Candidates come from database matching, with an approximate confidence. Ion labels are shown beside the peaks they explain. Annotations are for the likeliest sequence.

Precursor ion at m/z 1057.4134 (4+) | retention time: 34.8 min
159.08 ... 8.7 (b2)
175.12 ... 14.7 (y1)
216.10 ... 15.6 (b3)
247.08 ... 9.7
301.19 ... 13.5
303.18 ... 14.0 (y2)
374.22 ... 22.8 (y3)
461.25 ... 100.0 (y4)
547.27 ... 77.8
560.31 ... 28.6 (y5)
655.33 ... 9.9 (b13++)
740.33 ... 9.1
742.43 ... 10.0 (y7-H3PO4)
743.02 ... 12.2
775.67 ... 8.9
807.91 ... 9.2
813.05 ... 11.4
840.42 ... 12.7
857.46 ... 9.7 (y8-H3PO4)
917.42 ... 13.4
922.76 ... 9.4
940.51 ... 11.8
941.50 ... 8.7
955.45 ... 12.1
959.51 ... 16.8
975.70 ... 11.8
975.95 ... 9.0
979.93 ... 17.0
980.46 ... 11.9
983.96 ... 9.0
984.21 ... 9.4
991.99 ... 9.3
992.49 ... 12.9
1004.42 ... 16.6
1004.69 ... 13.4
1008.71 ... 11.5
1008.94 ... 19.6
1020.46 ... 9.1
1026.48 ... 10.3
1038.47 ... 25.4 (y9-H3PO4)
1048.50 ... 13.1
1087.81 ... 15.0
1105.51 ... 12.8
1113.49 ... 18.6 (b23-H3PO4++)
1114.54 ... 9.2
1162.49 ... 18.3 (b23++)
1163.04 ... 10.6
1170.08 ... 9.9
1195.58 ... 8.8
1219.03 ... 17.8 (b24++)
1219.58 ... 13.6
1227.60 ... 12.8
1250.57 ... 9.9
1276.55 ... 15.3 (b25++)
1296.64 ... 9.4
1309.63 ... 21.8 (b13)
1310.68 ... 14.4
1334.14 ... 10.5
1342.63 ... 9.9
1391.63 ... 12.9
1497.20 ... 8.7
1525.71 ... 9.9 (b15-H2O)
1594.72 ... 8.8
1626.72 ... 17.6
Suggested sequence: TGGIGDSRPPSFHPHAGGGS[+79.9663]QENLDNDT[+79.9663]ET[+79.9663]DS[+79.9663]LVSAQR (70%)
Neutral mass: 4225.624 Da

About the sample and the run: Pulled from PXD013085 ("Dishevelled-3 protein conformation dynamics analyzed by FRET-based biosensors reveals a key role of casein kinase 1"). Taxonomy: Homo sapiens. The sample: strain: HEK293; material: immunoprecipitated FLAG-DVL3 gel band from cells; genotype: FLAG-DVL3 overexpression; extract: TiO2 phosphopeptide enrichment; method: nanoLC-MS/MS DDA HCD, 65 min gradient. The digesting enzyme was trypsin. The method of fragmentation was HCD.